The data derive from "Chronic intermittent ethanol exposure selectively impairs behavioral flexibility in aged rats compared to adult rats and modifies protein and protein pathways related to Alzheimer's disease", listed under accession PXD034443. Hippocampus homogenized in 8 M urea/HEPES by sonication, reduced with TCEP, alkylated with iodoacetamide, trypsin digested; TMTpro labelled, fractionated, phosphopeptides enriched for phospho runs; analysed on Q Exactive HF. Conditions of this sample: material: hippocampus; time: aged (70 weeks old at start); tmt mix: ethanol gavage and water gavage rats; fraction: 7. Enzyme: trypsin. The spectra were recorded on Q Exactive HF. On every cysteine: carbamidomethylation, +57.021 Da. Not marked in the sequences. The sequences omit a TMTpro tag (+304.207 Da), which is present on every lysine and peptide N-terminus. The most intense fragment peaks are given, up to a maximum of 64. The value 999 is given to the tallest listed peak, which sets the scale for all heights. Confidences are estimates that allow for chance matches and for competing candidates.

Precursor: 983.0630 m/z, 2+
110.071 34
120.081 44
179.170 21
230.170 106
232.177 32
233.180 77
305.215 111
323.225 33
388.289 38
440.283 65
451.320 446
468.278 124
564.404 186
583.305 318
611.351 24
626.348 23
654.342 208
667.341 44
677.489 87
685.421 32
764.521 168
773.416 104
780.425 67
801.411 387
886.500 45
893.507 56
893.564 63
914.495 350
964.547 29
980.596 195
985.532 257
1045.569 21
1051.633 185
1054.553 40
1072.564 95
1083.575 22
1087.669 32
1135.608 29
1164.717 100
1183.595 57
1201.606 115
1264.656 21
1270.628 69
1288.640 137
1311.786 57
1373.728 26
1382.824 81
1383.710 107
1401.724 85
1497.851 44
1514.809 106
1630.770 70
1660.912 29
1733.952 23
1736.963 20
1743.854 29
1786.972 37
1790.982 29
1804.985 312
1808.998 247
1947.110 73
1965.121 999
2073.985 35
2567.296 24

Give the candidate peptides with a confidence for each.
* YDAFLASESLIK (prob. 99%)

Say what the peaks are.
120.081 is immonium F, 305.215 is intact tag, 440.283 is a1, 451.320 is y1, 468.278 is b1, 564.404 is y2, 583.305 is b2, 626.348 is a3, 654.342 is b3, 677.489 is y3, 764.521 is y4, 773.416 is a4, 801.411 is b4, 886.500 is a5, 893.564 is y5, 914.495 is b5, 980.596 is y6, 985.532 is b6, 1051.633 is y7, 1054.553 is b7-H2O, 1072.564 is b7, 1164.717 is y8, 1183.595 is b8-H2O, 1201.606 is b8, 1270.628 is b9-H2O, 1288.640 is b9, 1311.786 is y9, 1373.728 is a10, 1382.824 is y10, 1383.710 is b10-H2O, 1401.724 is b10, 1497.851 is y11, 1514.809 is b11, 1965.121 is prec

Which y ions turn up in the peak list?
y1, y2, y3, y4, y5, y6, y7, y8, y9, y10 and y11.

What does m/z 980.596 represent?
Assignment for m/z 980.596: y6, i.e. the last 6 residues (SESLIK), charge 1+.